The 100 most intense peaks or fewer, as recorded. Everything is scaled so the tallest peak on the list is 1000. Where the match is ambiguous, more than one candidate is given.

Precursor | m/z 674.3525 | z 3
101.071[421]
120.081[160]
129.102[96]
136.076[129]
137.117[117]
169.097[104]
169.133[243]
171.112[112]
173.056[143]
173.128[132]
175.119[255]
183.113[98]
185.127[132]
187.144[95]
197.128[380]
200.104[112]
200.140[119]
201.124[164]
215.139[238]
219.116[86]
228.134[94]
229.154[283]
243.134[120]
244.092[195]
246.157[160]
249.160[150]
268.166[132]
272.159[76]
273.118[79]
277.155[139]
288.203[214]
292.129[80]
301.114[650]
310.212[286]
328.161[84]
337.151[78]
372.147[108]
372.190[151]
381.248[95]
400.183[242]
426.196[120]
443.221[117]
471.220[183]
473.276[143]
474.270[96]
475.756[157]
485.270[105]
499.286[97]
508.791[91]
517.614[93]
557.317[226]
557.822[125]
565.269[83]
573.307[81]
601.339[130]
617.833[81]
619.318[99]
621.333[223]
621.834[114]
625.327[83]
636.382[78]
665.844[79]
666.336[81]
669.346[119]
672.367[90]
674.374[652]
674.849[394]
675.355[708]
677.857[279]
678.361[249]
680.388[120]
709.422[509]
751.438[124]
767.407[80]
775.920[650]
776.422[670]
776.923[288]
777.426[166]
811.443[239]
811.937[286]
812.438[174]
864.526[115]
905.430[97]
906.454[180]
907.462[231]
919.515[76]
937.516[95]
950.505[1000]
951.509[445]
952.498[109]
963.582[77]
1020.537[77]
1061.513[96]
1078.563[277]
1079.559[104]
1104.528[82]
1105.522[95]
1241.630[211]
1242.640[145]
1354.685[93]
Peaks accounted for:
ion	m/z
y1	175.12
y4	474.27
y8	950.51
y8^2	475.76
y9	1078.56
y10	1241.63
y11^2	677.86
y13^2	775.92
y14^2	811.44
b2	173.06
b3	301.11
b4	400.18
b5	471.22
y11-NH3^2	669.35
y13-NH3^2	767.41
a3	273.12
a4	372.19
a5	443.22
int(VAP)	268.17
int(PVL)	310.21
int(APVL)	381.25
int(PVLY)	473.28
int(PVLYQ)	601.34
imm(Q)	101.07
imm(Y)	136.08
y11^2 13C	678.36
y13^2 13C	776.42
y13^2 13C2	776.92
y13^2 13C3	777.43
y8 13C	951.51
y9 13C	1079.56
y10 13C	1242.64
Peptide matches:
* GDQVAPVLYQPHLEALDR	almost certain
PTMs: none | Calculated monoisotopic mass: 2020.0378 Da | Explained intensity: 44% | Protein match: Extracellular serine/threonine protein kinase FAM20C (FAM20C, Q8IXL6) | Position in protein: 531-548 | Species: Homo sapiens

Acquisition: Source organism: Homo sapiens. For digestion, trypsin was used. The data were collected using HCD fragmentation.